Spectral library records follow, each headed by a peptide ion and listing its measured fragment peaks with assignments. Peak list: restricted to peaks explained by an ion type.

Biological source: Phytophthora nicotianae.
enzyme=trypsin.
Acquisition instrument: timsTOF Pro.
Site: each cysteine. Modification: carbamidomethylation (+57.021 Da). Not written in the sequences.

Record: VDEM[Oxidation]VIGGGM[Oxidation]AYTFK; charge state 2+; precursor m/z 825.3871
    [395.227]=61 [y3]
    [491.184]=258 [b4]
    [590.252]=417 [b5]
    [703.343]=359 [b6]
    [709.836]=66 [y13-NH3(2+)]
    [816.874]=134 [p-NH3(2+)]
    [947.437]=999 [y9]
    [1060.518]=440 [y10]
    [1092.480]=254 [b11]
    [1159.583]=102 [y11]
    [1356.585]=83 [b13]
    [1435.670]=168 [y13]
Confidence: very high, 99%

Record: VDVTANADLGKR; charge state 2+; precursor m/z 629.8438
    [316.154]=30 [int. DVT]
    [360.237]=19 [y3]
    [415.217]=17 [b4]
    [422.736]=32 [y8(2+)]
    [468.249]=17 [b5-H2O]
    [513.793]=11 [y10-H2O(2+)]
    [571.317]=22 [y5-NH3]
    [588.352]=71 [y5]
    [659.388]=88 [y6]
    [756.407]=61 [y7-NH3]
    [773.431]=436 [y7]
    [827.439]=80 [y8-NH3]
    [844.468]=475 [y8]
    [927.514]=22 [y9-H2O]
    [928.484]=54 [y9-NH3]
    [945.516]=565 [y9]
    [1044.581]=243 [y10]
    [1142.583]=17 [y11-NH3]
    [1159.611]=270 [y11]
    [1258.684]=999 [p]
Confidence: very high, 99%

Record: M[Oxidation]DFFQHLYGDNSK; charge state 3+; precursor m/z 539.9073
    [346.140]=40 [b3-CH4SO]
    [348.192]=45 [y3]
    [520.236]=308 [y5]
    [531.263]=120 [y9(2+)]
    [621.270]=193 [b5-CH4SO]
    [665.293]=75 [y6-H2O]
    [669.313]=77 [y11-H2O(2+)]
    [683.302]=999 [y6]
    [758.332]=170 [b6-CH4SO]
    [779.354]=48 [y7-NH3]
    [796.386]=453 [y7]
    [933.449]=319 [y8]
    [1043.494]=113 [y9-H2O]
    [1044.480]=34 [y9-NH3]
    [1191.553]=59 [y10-NH3]
    [1208.568]=447 [y10]
    [1252.530]=53 [b10-H2O]
    [1355.648]=429 [y11]
    [1470.668]=413 [y12]
Confidence: very high, 99%